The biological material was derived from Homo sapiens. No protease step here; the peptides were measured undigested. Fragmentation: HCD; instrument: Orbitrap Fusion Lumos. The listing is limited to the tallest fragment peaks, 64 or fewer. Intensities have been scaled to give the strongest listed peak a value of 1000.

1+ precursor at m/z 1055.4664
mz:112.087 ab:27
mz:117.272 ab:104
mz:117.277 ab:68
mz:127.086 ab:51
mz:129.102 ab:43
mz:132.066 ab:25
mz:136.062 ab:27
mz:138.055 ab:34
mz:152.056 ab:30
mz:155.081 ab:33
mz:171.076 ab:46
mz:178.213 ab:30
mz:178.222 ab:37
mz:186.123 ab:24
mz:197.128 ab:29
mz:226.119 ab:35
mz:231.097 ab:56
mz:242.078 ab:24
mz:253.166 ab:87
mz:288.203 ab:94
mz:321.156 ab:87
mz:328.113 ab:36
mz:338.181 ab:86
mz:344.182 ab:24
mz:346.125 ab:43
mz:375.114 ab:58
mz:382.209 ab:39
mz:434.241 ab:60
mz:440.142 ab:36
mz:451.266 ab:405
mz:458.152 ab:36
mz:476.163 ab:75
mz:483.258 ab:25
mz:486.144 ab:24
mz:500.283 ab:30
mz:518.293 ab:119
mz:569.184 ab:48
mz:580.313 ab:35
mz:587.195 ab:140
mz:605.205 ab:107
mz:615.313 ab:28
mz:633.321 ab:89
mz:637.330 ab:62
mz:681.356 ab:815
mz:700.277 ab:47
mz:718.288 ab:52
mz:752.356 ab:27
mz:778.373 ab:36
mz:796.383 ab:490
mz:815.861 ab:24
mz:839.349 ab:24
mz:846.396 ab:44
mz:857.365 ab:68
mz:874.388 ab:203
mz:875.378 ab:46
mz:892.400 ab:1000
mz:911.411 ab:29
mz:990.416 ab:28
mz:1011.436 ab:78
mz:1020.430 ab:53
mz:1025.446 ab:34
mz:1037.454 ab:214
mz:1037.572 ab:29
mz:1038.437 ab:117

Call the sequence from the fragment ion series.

The precursor ion at m/z 1055.4664 carries charge 1+, so its neutral mass is 1054.459 Da.

y ions read from the C-terminal end; the starting point is water plus a proton (19.018):
y2 338.181: +319.163 = a mass that would fit R + Y
y3 451.266: +113.085 = L/I
y4 580.313: +129.047 = E
y5 681.356: +101.043 = T
y6 796.383: +115.027 = D
y7 911.411: +115.028 = D
Delta (MH+ - last y): 144.06 = a mass that would fit G + S

The b series is read from the N-terminus and starts from a proton (1.007):
b? 375.114: +374.107 = a gap of unknown composition
b? 476.163: +101.049 = T
b? 605.205: +129.042 = E
b? 718.288: +113.083 = L/I
b? 874.388: +156.100 = R
Subtracting water and the last b ion from MH+: 163.07 = Y

Reading, N- to C-terminus: {144.06}DDTELRY (unresolved stretches are given as masses). Leu and Ile weigh the same, so both are written L.

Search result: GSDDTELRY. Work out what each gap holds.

GS weighs 144.053, for the gap of 144.06.
The whole peptide comes to 1054.457 Da, against 1054.459 measured.

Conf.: 0.99
Peak annotations: Imm-R-NH3 at 112.087; internal-TE at 231.097; internal-DTE-H2O at 328.113; y2 at 338.181; internal-TEL at 344.182; internal-DTE at 346.125; b4 at 375.114; y3 at 451.266; b5-H2O at 458.152; b5 at 476.163; internal-TELR at 500.283; y4 at 580.313; b6-H2O at 587.195; b6 at 605.205; y5 at 681.356; b7-H2O at 700.277; b7 at 718.288; y6-H2O at 778.373; y6 at 796.383; a8 at 846.396; b8-NH3 at 857.365; b8 at 874.388; y7 at 911.411; prec-H2O at 1037.454; prec-NH3 at 1038.437